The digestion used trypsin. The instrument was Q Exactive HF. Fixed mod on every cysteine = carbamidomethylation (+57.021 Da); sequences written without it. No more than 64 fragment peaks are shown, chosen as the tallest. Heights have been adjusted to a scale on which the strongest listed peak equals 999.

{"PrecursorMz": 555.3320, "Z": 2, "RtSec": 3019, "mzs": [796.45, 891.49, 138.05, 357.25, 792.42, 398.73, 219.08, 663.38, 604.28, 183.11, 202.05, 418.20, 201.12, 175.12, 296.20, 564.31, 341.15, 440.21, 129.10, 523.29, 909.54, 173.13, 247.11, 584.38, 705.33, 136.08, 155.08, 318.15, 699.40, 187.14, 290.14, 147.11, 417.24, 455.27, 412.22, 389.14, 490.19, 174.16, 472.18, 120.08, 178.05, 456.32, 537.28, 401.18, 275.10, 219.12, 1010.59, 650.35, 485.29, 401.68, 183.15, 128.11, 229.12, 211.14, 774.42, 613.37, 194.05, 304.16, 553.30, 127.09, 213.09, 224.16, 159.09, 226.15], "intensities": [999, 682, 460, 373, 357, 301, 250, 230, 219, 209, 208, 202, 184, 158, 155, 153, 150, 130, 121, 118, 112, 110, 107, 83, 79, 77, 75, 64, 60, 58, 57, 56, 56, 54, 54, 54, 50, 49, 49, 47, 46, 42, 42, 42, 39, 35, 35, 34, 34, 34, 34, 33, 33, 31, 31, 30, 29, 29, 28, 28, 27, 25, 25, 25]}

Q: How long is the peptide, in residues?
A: 10 amino acid residues.

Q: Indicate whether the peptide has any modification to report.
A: No, none to report.

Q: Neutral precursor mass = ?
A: Using (m/z − 1.00728) × 2, the mass is 1108.649 Da.

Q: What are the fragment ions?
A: 129.10 y1-H2O+, 147.11 y1+, 173.13 a2+, 183.11 b2-H2O+, 201.12 b2+, 296.20 b3-H2O+, 341.15 internal PDQ, 357.25 y3+, 398.73 y7++, 440.21 internal PDQV, 455.27 y8++, 456.32 y4+, 584.38 y5+, 650.35 internal PDQVPI, 699.40 y6+, 796.45 y7+, 909.54 y8+, 1010.59 y9+

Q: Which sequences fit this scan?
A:
1. VTIPDQVPIK, 99%
Likely co-fragmented peptide: AM(ox)VEVFLER [z=2] - 175.12 y1+, 219.08 b2+, 304.16 y2+, 318.15 b3+, 417.24 y3+, 564.31 y4+, 663.38 y5+, 792.42 y6+, 891.49 y7+